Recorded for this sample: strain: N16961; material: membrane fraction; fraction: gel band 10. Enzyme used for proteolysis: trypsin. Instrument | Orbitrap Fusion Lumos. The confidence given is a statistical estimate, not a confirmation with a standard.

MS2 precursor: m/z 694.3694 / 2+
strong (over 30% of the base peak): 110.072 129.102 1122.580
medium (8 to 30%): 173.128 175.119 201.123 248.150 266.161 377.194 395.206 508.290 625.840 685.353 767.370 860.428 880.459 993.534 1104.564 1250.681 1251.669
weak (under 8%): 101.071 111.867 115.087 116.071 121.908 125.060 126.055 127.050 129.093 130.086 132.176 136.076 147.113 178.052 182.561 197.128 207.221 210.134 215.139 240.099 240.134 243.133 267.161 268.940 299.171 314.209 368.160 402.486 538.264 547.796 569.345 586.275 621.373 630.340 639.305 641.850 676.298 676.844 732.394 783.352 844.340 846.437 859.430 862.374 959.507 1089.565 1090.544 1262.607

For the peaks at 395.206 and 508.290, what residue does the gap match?
The residue mass of leucine or isoleucine (L/I) is 113.084, which matches the gap of 113.084.

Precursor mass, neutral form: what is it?
1386.724 Da, i.e. (m/z − 1.00728) × 2.

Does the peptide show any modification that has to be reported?
No modifications to list.

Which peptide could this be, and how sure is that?
HKELIQTYAER
Match confidence: 99%

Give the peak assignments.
[(101.071, "imm. Q"), (110.072, "imm. H"), (136.076, "imm. Y"), (175.119, "y1"), (215.139, "internal EL-CO"), (243.133, "internal EL"), (248.150, "b2-H2O"), (266.161, "b2"), (377.194, "b3-H2O"), (395.206, "b3"), (508.290, "b4"), (538.264, "y4"), (621.373, "b5"), (625.840, "y10++"), (639.305, "y5"), (685.353, "precursor-H2O++"), (732.394, "b6-NH3"), (767.370, "y6"), (880.459, "y7"), (993.534, "y8"), (1104.564, "y9-H2O"), (1122.580, "y9"), (1250.681, "y10")]

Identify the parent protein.
D-alanine--D-alanine ligase (ddl, Q9KM17), residues 257 to 267.